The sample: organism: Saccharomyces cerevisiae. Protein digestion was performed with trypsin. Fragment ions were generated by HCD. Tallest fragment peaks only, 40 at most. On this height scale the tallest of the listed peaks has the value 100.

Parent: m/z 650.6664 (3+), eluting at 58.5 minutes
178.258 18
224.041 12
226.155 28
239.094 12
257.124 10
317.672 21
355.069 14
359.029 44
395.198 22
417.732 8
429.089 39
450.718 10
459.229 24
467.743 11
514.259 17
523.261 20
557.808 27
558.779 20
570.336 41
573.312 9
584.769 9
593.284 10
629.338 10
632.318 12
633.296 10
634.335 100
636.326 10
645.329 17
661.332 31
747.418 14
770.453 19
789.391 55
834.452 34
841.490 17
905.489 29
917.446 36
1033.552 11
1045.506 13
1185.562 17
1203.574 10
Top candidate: VREEFQQQASLPSM(ox)KR, 0.99
Modified residues: oxidation on M14
Precursor error: -0.8 ppm
Matched intensity: 72%
Stretches of unproven order: V1-E4, P12-R16
Matched peaks: 257.124 is int QQ | 317.672 is y5²⁺ | 395.198 is b6²⁺ | 417.732 is y7²⁺ | 450.718 is b7-NH3²⁺ | 459.229 is b7²⁺ | 514.259 is b4 | 523.261 is b8²⁺ | 558.779 is b9²⁺ | 570.336 is y5-CH4SO | 593.284 is b10-H2O²⁺ | 629.338 is parent-CH4SO³⁺ | 634.335 is y5 | 636.326 is y11-H2O²⁺ | 645.329 is y11²⁺ | 661.332 is b5 | 747.418 is y6 | 770.453 is y7-CH4SO | 789.391 is b6 | 834.452 is y7 | 841.490 is y8-CH4SO | 905.489 is y8 | 917.446 is b7 | 1033.552 is y9 | 1045.506 is b8 | 1185.562 is b10-H2O | 1203.574 is b10